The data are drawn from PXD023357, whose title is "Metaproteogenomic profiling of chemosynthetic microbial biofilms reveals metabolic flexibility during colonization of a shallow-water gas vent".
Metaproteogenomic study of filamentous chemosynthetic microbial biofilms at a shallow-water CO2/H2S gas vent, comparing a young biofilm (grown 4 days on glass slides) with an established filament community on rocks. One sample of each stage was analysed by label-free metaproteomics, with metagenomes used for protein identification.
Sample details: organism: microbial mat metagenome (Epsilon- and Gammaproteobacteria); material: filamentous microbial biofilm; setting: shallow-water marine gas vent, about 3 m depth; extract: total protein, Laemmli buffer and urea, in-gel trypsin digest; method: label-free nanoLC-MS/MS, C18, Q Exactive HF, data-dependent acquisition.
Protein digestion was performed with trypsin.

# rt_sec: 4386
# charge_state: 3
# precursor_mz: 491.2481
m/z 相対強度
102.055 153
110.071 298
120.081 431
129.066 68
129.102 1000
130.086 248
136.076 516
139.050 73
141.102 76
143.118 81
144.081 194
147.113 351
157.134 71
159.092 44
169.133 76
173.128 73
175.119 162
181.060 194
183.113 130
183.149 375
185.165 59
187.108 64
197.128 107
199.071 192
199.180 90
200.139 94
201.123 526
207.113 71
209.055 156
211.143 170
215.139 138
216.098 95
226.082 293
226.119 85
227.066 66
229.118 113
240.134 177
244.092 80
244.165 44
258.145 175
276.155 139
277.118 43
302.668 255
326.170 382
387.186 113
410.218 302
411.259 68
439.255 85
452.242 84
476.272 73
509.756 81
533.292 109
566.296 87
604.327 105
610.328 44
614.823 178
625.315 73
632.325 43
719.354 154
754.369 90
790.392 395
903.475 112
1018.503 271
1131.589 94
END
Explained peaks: y1 (147.113) | y2 (276.155) | y4 (533.292) | y5 (604.327) | y5++ (302.668) | y6 (719.354) | y7 (790.392) | y8 (903.475) | y8++ (452.242) | y9 (1018.503) | y9++ (509.756) | y10 (1131.589) | y10++ (566.296) | y11++ (614.823) | y11+++ (410.218) | b2 (244.092) | y1-H2O (129.102) | y1-NH3 (130.086) | y2-H2O (258.145) | y3-H2O (387.186) | b2-H2O (226.082) | b2-NH3 (227.066) | a1 (102.055) | a2 (216.098) | internal PLD (326.170) | internal PLDI (439.255) | internal PLDIAD (625.315)
Best hit: ENPLDIADAKEEK - 0.99
Theoretical neutral mass: 1470.7202 Da | Share of listed intensity explained: 51% | Order not fixed by the main ion series: E1-N2, K10-E11